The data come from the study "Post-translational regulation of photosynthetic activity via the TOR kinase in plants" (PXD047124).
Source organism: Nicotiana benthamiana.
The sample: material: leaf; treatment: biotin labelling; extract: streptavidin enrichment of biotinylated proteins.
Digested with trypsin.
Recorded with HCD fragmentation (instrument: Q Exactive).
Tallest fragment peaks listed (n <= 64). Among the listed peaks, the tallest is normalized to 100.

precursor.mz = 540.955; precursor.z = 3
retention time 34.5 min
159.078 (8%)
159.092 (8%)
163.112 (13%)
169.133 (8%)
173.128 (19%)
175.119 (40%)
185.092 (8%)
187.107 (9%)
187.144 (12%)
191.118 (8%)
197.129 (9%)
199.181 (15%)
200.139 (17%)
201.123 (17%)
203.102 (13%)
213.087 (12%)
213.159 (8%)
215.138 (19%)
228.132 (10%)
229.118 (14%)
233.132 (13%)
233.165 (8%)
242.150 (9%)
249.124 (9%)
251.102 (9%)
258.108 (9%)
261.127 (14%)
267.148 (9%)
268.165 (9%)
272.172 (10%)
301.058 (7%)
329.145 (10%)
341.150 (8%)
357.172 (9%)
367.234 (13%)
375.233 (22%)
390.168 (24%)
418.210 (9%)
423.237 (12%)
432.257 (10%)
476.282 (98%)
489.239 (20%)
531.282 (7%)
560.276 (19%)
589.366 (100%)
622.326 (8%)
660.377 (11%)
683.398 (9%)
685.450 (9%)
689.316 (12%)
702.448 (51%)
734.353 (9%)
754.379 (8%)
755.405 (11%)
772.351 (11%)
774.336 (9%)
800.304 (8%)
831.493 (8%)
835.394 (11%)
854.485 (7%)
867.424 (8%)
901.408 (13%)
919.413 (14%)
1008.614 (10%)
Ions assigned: y1 175.119 | y3 375.233 | y4 476.282 | y5 589.366 | y6 702.448 | y7 831.493 | b2 261.127 | b3 390.168 | b4 489.239 | b5 560.276 | b6 689.316 | b8 919.413 | b2-CH4SO 197.129 | b7-H2O 772.351 | a2 233.132 | int. TV-CO 173.128 | int. TT-H2O 185.092 | int. LT-CO 187.144 | int. TV 201.123 | int. TT 203.102 | int. LT 215.138 | int. EV 229.118
Call: M(ox)LEVAETEILTTVR (confidence 99%)
PTMs: oxidation on M1
Molecular formula: C69H121N17O25S
Explained intensity: 58%
Bonds covered: 11 of 13
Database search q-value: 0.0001
Precursor neutral mass: 1619.843 Da